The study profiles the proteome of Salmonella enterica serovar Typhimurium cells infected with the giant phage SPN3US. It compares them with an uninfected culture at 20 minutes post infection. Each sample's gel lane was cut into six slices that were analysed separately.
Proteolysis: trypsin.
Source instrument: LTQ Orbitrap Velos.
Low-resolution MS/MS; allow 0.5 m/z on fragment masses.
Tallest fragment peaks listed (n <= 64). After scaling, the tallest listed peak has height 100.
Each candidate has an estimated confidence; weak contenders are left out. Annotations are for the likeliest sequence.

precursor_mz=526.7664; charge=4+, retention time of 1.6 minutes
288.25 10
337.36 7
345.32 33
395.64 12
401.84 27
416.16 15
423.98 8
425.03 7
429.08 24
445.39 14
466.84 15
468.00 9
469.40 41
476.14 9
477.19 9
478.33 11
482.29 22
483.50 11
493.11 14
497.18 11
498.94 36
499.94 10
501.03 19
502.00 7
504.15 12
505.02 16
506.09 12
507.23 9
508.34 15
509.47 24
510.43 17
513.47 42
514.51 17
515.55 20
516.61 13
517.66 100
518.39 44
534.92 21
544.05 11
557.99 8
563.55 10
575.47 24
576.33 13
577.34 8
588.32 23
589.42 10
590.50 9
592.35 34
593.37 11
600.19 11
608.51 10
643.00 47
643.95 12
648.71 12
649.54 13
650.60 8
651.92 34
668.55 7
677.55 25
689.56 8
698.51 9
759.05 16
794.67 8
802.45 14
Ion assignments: 288.25 y2 +LR, 416.16 y3 +Q, 588.32 y5 +AT, 544.05 y9²⁺, 608.51 y10²⁺ +E, 651.92 y11²⁺ +S, 493.11 b4, 592.35 b5 +V, 689.56 b6 +P, 345.32 b6²⁺, 802.45 b7 +L, 401.84 b7²⁺, 445.39 b8²⁺ +S, 575.47 b10²⁺ +EM, 677.55 b12²⁺ +FG, 759.05 b13²⁺ +Y, 794.67 b14²⁺ +A, 668.55 b12-H2O²⁺, 589.42 y5 M+1, 593.37 b5 M+1
Likeliest peptide: [+42.0106]-IHAEVPLSEMFGYATQLR
Match confidence: likely
Precursor neutral mass: 2103.036 Da